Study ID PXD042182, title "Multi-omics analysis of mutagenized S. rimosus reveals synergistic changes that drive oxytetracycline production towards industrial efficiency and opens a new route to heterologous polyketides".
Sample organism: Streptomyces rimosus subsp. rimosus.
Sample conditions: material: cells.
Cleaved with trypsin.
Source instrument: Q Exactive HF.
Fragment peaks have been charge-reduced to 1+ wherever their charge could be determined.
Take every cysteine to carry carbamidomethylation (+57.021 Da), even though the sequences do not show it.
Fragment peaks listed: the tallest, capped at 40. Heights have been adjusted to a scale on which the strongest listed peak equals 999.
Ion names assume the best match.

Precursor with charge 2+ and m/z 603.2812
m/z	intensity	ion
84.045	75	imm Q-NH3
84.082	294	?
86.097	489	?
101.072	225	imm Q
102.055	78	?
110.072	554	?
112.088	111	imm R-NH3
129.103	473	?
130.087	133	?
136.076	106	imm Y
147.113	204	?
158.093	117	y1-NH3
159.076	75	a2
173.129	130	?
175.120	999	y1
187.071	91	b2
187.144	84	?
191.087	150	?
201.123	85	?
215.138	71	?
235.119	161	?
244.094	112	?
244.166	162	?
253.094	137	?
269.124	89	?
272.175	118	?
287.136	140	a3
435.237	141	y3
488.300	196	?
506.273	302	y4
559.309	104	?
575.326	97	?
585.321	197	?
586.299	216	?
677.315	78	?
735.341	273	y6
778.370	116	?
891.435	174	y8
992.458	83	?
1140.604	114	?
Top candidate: ADQGVNDAPYR, probability 99%
Modified residues: none; Formula: C50H76N16O19; Mass error: +0.5 ppm; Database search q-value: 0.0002; Source protein: nitrate reductase (quinone) (narG1, A0ABY3YTN7); Position in protein: 31-41; Order taken from the database: A1-D2, G4-V5, N6-D7, P9-Y10